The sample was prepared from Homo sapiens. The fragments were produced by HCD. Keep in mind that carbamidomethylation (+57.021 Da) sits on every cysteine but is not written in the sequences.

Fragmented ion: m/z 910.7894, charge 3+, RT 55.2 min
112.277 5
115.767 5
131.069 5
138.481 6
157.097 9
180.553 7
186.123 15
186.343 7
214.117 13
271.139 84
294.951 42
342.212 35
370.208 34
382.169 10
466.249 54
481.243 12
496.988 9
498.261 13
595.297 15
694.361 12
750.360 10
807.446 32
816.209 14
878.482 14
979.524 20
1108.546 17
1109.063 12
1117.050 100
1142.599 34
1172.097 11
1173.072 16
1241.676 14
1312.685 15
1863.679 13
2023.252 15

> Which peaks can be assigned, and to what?
y4 at 466.249 | y5 at 595.297 | y6 at 694.361 | y7 at 807.446 | y8 at 878.482 | y9 at 979.524 | y10 at 1142.599 | y11 at 1241.676 | y12 at 1312.685 | y21^2 at 1117.050 | b2 at 157.097 | b3 at 271.139 | b4 at 370.208 | b5 at 498.261 | y21-NH3^2 at 1108.546 | y22-H2O^2 at 1172.097 | b5-NH3 at 481.243 | a4 at 342.212 | int(VN-CO) at 186.123 | int(VN) at 214.117

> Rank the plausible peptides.
GVNVQPYSGSPANFAVYTALVEPHGR (prob. 99%)

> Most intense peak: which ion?
Peak m/z 1117.050 -> y21^2: the last 21 residues (PYSGSPANFAVYTALVEPHGR), charge 2+.